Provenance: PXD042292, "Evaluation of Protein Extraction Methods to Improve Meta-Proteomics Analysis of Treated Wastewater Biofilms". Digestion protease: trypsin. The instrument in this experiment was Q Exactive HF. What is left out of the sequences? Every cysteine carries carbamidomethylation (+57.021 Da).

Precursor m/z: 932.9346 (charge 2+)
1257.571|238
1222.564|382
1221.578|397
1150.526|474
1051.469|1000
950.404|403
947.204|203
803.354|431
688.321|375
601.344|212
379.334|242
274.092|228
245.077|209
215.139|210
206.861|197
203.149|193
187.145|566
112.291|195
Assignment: TLDEGQAVTFDTEEGPR
ID confidence: 0.90
Modifications: none; Formula: C78H121N21O32; Theoretical neutral mass: 1863.8487 Da; From protein: Cold shock domain-containing protein (cspC_2, A0A1B4XLT9); Position in protein: 40-56; Protein's organism: Enterococcus faecalis; Precursor neutral mass: 1863.855 Da; Order not fixed by the main ion series: T1-L2, D3-Q6, T12-R17
Matched peaks:
m/z 1051.47: y9
m/z 187.15: a2
m/z 1150.53: y10
m/z 803.35: y7
m/z 950.40: y8
m/z 1221.58: y11
m/z 688.32: y6
m/z 215.14: b2
m/z 245.08: DE internal